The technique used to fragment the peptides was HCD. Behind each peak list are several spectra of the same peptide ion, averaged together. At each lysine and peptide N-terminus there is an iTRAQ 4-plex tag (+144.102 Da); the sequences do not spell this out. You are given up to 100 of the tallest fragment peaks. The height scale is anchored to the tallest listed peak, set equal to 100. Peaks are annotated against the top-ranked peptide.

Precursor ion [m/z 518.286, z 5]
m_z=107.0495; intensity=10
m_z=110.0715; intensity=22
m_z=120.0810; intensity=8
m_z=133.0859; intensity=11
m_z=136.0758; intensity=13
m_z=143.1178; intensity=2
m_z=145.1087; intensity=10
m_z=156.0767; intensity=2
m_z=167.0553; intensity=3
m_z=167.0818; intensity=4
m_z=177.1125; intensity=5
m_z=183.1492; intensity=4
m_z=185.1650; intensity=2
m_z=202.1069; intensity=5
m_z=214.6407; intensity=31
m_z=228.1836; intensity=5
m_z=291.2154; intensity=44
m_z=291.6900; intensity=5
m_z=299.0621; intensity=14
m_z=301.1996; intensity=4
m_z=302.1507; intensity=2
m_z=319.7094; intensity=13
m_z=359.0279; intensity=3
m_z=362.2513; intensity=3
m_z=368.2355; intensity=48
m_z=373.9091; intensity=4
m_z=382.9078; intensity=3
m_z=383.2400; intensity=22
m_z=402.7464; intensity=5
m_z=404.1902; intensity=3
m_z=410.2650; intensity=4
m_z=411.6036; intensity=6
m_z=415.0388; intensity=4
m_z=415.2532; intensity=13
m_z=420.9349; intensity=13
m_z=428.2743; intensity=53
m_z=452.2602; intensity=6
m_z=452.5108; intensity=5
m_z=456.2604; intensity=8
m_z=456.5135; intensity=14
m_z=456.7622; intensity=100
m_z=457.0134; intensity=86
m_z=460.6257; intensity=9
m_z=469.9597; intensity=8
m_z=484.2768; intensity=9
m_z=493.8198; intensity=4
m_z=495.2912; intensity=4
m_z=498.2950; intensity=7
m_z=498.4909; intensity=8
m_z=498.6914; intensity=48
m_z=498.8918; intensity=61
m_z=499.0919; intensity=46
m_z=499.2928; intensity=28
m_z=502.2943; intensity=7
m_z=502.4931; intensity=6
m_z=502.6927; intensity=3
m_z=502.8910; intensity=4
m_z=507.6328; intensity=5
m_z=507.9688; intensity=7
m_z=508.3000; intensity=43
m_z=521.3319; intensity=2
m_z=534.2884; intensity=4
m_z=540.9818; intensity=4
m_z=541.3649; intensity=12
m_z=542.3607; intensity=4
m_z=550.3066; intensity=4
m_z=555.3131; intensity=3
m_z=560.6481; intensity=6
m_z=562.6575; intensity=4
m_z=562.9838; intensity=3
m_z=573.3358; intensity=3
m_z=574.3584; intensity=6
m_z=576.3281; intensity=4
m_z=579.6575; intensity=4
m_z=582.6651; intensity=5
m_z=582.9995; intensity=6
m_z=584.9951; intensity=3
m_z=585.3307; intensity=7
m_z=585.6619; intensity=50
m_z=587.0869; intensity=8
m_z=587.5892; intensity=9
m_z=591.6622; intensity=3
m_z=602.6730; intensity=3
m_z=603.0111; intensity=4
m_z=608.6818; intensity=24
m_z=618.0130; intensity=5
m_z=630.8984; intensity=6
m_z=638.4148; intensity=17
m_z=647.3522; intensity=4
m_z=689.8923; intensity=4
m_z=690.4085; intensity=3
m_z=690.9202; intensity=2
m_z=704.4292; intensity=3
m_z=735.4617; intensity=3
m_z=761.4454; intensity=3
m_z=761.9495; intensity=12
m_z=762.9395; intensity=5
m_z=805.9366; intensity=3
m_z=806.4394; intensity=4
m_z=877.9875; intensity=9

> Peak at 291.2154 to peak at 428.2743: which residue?
Measured gap 137.0589 versus residue mass 137.0589: a match to histidine (H).

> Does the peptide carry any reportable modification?
Yes, the peptide bears phosphorylation on S11.

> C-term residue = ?
The residue is lysine (K).

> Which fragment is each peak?
291.2154,y1
428.2743,y2
214.6407,y2^2+
638.4148,y4
319.7094,y4^2+
735.4617,y5
368.2355,y5^2+
574.3584,b6^2+
383.2400,b6^3+
630.8984,b7^2+
420.9349,b7^3+
704.4292,b8^2+
469.9597,b8^3+
761.9495,b9^2+
508.3000,b9^3+
562.6575,b10^3+
410.2650,y2-H2O
402.7464,y6-H3PO4^2+
484.2768,y7-H3PO4^2+
877.9875,b11-H3PO4^2+
498.6914,precursor-H3PO4^5+
110.0715,imm(H)
120.0810,imm(F)
136.0758,imm(Y)
145.1087,cleaved tag
498.8918,precursor-H3PO4^5+ iso1
499.0919,precursor-H3PO4^5+ iso2
499.2928,precursor-H3PO4^5+ iso3
562.9838,b10^3+ iso1

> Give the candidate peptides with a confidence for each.
SEKLKELFDYS(ph)PPLHK
Confidence in the match: 98%

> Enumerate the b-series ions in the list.
b6, b7, b8, b9 and b10.

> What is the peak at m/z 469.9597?
m/z 469.9597, ion b8^3+, the first 8 residues (SEKLKELF), charge 3+.